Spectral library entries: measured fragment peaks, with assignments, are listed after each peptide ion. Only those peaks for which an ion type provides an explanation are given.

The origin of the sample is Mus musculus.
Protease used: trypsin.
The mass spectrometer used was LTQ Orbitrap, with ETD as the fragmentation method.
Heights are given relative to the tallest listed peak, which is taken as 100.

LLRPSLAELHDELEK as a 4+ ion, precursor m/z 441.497
[
* 1633.886:4 (c14)
* 1521.787:13 (z13+1)
* 1505.850:5 (c13 M+1)
* 1504.845:4 (c13)
* 1392.767:10 (c12 M+1)
* 1391.762:8 (c12)
* 1262.719:7 (c11)
* 1180.595:6 (z10)
* 1147.694:6 (c10)
* 1068.518:8 (z9+1)
* 1067.512:6 (z9)
* 1012.492:4 (y8)
* 1010.634:15 (c9)
* 997.481:16 (z8+1)
* 996.474:13 (z8)
* 897.550:30 (c8)
* 817.448:100 (c14(2+))
* 768.508:28 (c7)
* 761.396:45 (z13(2+) M+1)
* 760.894:40 (z13(2+))
* 754.348:10 (z6)
* 752.927:16 (c13(2+))
* 697.471:12 (c6)
* 696.385:54 (c12(2+))
* 633.308:9 (y5)
* 631.864:50 (c11(2+))
* 617.289:28 (z5)
* 590.801:7 (z10(2+))
* 534.259:8 (z9(2+))
* 505.821:9 (c9(2+))
* 502.263:46 (z4)
* 498.741:30 (z8(2+))
* 497.355:6 (c4)
* 449.279:21 (c8(2+))
* 434.220:31 (z7(2+))
* 384.758:8 (c7(2+))
* 377.678:15 (z6(2+))
* 373.220:42 (z3)
* 276.155:6 (y2)
* 260.136:15 (z2)
* 244.201:27 (c2)
* 147.113:4 (y1)
* 131.094:30 (z1)
]
Assignment confidence: 0.99